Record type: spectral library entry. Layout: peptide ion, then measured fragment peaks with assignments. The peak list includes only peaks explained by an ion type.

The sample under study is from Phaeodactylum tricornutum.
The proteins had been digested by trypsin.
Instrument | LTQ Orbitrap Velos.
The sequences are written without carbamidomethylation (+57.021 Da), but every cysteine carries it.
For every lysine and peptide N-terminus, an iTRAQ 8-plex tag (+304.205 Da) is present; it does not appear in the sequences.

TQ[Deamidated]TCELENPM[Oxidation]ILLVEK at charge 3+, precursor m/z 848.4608
245.10 58 PM[Oxidation] internal
305.21 15 cleaved tag
358.18 25 PM[Oxidation]I internal
406.26 11 b1
451.32 42 y1
471.26 11 PM[Oxidation]IL internal
535.30 9 b2
562.35 7 y2-H2O
580.36 55 y2
631.89 18 y8^2+
636.34 8 b3
679.43 51 y3
792.51 54 y4
827.12 9 precursor-CH4SO^3+
905.59 33 y5
925.42 32 b5
1018.68 15 y6
1038.50 23 b6
1167.54 37 b7
1264.57 12 b8-NH3
1281.59 100 b8
How sure: 98%